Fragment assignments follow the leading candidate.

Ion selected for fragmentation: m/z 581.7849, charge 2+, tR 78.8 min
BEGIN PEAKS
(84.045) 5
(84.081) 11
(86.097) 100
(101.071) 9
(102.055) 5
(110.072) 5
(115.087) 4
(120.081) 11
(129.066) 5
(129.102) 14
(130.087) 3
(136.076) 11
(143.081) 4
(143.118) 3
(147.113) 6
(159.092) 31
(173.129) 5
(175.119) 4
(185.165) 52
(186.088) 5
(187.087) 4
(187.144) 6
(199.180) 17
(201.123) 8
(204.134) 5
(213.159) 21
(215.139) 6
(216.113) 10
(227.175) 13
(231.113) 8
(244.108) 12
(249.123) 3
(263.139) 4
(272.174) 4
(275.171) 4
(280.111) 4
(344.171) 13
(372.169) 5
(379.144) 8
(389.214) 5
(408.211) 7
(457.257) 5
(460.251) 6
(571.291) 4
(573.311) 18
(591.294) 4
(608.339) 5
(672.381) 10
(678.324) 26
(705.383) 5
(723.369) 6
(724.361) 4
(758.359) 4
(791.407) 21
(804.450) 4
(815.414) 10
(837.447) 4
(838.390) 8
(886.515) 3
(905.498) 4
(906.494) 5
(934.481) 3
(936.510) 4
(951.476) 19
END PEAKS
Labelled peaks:
m/z 147.113: y1 +K
m/z 204.134: y2 +G
m/z 275.171: y3 +A
m/z 389.214: y4 +N
m/z 460.251: y5 +A
m/z 591.294: y6 +M
m/z 678.324: y7 +S
m/z 791.407: y8 +L
m/z 129.066: b2 +GA
m/z 186.088: b3 +G
m/z 372.169: b4 +W
m/z 129.102: y1-H2O
m/z 130.087: y1-NH3
m/z 101.071: a2
m/z 344.171: a4
m/z 84.081: immonium K-NH3
m/z 86.097: immonium L/I
m/z 159.092: immonium W
Suggested sequence: GAGWLSMANAGK (prob. 99%)
Intensity explained: 42%; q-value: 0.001; Protein: Peptidyl-prolyl cis-trans isomerase (NEMVEDRAFT_v1g191841, A7SNV5); Protein positions: 117-128; Organism: Nematostella vectensis; Neutral mass: 1161.555 Da

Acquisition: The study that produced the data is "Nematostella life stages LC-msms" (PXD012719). Derived from Nematostella vectensis. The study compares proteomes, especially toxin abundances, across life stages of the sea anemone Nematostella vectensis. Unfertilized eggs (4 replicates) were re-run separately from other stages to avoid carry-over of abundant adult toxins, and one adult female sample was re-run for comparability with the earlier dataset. Digested with trypsin. Instrument: Q Exactive; fragmentation: HCD.